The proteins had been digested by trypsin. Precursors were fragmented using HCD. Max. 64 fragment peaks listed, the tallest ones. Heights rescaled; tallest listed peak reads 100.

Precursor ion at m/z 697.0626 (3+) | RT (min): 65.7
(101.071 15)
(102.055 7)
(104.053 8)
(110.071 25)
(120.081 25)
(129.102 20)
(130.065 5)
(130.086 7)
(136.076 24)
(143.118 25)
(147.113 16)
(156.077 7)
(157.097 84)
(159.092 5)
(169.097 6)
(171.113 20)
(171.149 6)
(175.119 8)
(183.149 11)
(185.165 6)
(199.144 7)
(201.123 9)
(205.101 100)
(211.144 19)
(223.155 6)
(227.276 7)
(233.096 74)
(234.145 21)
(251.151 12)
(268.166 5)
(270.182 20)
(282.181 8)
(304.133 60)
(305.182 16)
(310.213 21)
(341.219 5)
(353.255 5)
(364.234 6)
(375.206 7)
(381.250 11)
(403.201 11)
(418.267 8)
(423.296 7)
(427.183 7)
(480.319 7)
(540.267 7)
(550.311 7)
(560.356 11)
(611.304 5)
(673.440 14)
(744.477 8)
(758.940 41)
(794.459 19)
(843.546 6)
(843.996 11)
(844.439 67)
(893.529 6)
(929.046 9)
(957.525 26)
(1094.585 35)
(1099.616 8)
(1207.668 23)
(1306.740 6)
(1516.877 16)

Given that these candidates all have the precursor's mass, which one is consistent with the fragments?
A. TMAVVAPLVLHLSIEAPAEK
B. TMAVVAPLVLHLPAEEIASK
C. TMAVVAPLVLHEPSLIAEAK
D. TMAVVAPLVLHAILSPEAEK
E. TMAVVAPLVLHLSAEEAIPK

It's B: TMAVVAPLVLHLPAEEIASK.

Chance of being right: 0.99
Assignments:
102.055  E immonium
104.053  M immonium
110.071  H immonium
129.102  y1-H2O
130.086  y1-NH3
143.118  AV-CO internal
147.113  y1
169.097  AP internal
171.113  AV internal
171.149  VV-CO internal
183.149  PL-CO internal
199.144  VV internal
201.123  y4-NH3^2
205.101  a2
211.144  PL internal
223.155  LH-CO internal
233.096  b2
234.145  y2
251.151  LH internal
268.166  VAP internal
270.182  AVV internal
282.181  APL internal
304.133  b3
305.182  y3
310.213  PLV internal
341.219  AVVA internal
364.234  LHL internal
375.206  a4
381.250  VAPL internal
403.201  b4
418.267  y4
423.296  PLVL internal
427.183  PAEE internal
540.267  PAEEI internal
560.356  PLVLH internal
611.304  PAEEIA internal
673.440  PLVLHL internal
758.940  y14^2
794.459  y15^2
843.996  y16^2
844.439  y8
893.529  y17^2
929.046  y18^2
957.525  y9
1094.585  y10
1207.668  y11
1306.740  y12
1516.877  y14